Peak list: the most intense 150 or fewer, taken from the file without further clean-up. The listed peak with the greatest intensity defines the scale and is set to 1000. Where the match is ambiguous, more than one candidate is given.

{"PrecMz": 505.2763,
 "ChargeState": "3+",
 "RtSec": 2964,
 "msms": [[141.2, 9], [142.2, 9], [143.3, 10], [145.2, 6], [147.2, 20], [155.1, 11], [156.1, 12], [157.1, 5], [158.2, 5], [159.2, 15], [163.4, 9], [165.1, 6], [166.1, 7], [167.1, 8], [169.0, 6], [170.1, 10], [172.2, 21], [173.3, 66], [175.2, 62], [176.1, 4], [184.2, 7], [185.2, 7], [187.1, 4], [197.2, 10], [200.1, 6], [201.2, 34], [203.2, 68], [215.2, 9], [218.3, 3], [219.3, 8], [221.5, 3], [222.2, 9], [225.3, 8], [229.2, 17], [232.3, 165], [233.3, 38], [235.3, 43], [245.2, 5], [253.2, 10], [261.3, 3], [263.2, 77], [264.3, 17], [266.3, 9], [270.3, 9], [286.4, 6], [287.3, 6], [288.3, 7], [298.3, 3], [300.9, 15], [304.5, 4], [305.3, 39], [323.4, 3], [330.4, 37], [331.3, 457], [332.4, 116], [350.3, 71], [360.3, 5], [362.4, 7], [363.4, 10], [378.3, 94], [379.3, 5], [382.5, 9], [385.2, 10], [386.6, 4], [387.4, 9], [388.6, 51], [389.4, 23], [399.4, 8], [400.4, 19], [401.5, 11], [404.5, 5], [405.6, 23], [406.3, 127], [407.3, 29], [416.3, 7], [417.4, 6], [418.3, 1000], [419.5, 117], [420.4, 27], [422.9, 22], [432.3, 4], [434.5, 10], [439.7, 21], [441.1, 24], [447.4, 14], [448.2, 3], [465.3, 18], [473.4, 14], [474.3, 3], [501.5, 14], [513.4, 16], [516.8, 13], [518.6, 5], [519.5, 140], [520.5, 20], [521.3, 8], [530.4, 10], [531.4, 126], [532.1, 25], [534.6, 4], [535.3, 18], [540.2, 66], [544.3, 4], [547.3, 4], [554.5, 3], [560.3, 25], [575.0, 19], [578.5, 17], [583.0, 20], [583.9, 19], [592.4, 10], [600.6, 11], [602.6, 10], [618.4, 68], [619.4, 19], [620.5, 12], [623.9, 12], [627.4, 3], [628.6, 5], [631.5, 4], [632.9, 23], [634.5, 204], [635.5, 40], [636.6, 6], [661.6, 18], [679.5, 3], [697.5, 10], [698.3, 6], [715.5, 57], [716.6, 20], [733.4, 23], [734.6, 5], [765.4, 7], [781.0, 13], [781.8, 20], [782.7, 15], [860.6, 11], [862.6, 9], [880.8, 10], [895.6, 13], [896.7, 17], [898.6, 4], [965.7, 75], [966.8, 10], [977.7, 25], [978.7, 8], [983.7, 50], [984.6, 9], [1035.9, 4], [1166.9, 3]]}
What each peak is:
| m/z | ion |
|---|---|
| 175.2 | y1 +R |
| 232.3 | y2 +G |
| 331.3 | y3 +V |
| 418.3 | y4 +S |
| 531.4 | y5 +L |
| 618.4 | y6 +S |
| 733.4 | y7 +D |
| 441.1 | y8++ +F |
| 406.3 | b1 +[iTRAQ8plex]-T |
| 519.5 | b2 +I |
| 634.5 | b3 +D |
| 983.7 | b6 +FDS |
| 715.5 | y7-H2O |
| 965.7 | b6-H2O |
| 632.9 | b9-H2O++ |
| 378.3 | a1 |
| 407.3 | b1 isotope |
| 419.5 | y4 isotope |
| 520.5 | b2 isotope |
| 619.4 | y6 isotope |
| 635.5 | b3 isotope |
| 716.6 | y7-H2O isotope |
| 734.6 | y7 isotope |
| 966.8 | b6-H2O isotope |
| 984.6 | b6 isotope |
Top candidate: [iTRAQ8plex]-TIDFDSLSVGR - secure, 99%
Elemental formula: C59[13C]7H108N17[15N]O22 | Theoretical neutral mass: 1512.8091 Da | Mass error: -1.3 ppm | Share of listed intensity explained: 62% | Backbone bonds with an ion: 10 of 10 | Precursor neutral mass: 1512.807 Da | Stretches of unproven order: none

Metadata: The sample analysed here came from Rattus rattus. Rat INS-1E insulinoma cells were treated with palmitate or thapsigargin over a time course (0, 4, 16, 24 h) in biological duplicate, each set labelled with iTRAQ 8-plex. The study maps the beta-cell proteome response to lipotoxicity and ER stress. Experimental condition: material: INS-1E insulinoma cells; strain: INS-1E. Digestion protease: trypsin. Spectra were recorded on LTQ Orbitrap Velos using CID fragmentation. Fragment m/z values are accurate only to about 0.5.